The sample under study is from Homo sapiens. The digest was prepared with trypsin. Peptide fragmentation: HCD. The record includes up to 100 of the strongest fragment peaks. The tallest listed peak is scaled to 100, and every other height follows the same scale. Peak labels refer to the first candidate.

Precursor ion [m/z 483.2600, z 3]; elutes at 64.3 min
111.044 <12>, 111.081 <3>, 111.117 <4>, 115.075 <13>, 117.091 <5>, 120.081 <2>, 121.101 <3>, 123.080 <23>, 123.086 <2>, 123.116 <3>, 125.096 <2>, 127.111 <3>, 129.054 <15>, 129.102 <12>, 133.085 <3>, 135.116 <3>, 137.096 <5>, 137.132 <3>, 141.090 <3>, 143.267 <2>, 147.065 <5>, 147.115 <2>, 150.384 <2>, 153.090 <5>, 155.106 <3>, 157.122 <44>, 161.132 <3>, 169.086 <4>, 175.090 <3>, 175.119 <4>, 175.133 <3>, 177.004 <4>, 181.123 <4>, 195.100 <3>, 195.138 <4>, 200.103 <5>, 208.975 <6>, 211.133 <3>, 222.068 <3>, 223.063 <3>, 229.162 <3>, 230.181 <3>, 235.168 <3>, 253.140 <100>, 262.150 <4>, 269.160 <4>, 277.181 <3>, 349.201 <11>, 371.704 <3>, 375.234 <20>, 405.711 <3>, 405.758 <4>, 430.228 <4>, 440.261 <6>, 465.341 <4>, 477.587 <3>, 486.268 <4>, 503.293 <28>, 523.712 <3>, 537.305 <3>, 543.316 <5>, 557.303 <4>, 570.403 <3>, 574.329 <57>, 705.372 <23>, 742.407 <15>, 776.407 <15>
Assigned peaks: y1 175.119; y2 262.150; y3 375.234; y4 503.293; y5 574.329; y6 705.372; y7 776.407; b5 543.316; b7 742.407; b7++ 371.704; y4-NH3 486.268; y5-NH3 557.303; internal-KETA 430.228
Peptide: IKETAQAMAQLSR as its M+1 isotope
P(correct): 90%
Modified residues: none; Elemental formula: C60H107N19O20S; Share of listed intensity explained: 33%; Taxon: Homo sapiens; Residues the ladder does not order: I1-A5